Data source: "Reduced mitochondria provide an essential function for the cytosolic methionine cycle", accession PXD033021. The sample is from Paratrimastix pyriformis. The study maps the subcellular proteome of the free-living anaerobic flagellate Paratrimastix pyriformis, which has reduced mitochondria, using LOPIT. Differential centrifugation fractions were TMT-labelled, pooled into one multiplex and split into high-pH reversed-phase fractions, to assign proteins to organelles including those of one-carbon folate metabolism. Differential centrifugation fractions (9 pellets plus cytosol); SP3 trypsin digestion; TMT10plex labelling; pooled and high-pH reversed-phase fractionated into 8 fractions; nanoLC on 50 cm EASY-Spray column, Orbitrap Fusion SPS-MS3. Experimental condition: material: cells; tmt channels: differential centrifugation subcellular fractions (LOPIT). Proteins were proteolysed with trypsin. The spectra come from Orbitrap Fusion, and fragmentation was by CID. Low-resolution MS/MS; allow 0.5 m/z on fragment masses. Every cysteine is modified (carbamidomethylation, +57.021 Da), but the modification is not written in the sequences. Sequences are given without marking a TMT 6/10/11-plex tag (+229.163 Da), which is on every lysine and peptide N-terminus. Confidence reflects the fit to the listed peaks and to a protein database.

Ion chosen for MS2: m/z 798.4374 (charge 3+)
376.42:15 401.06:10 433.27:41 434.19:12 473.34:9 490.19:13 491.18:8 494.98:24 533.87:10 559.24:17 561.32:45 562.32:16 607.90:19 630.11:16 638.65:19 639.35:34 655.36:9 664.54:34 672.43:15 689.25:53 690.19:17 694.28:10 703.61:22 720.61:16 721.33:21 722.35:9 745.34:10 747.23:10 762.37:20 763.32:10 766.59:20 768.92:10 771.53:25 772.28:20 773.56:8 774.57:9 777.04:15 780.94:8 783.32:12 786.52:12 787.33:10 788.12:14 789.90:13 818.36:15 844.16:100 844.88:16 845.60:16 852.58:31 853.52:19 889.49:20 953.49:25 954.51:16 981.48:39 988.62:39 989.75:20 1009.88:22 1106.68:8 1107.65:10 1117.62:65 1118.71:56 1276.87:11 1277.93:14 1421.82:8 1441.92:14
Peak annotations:
mz,ion
844.16,b14-H2O++
1117.62,b9
1118.71,b9 iso1
689.25,y4
561.32,y3
433.27,y2
981.48,b16++
988.62,b8
639.35,y9++
664.54,b11++
852.58,y5
953.49,y6
771.53,b13++
703.61,y10++
889.49,b7
762.37,b13-H2O++
853.52,y5 iso1
607.90,b10++
690.19,y4 iso1
559.24,b9++
954.51,y6 iso1
562.32,y3 iso1
672.43,y4-NH3
376.42,y1
818.36,b6
434.19,y2 iso1
1276.87,y9
533.87,y7++
747.23,b5
655.36,b11-H2O++
Suggested sequence: ADETTAAVEPILTYQQGK (confidence 0.99)
Modified residues: only the fixed ones
Calculated mass: 2392.2892 Da
Precursor error: +0.5 ppm
Explained intensity: 65%
Bonds covered: 13 of 17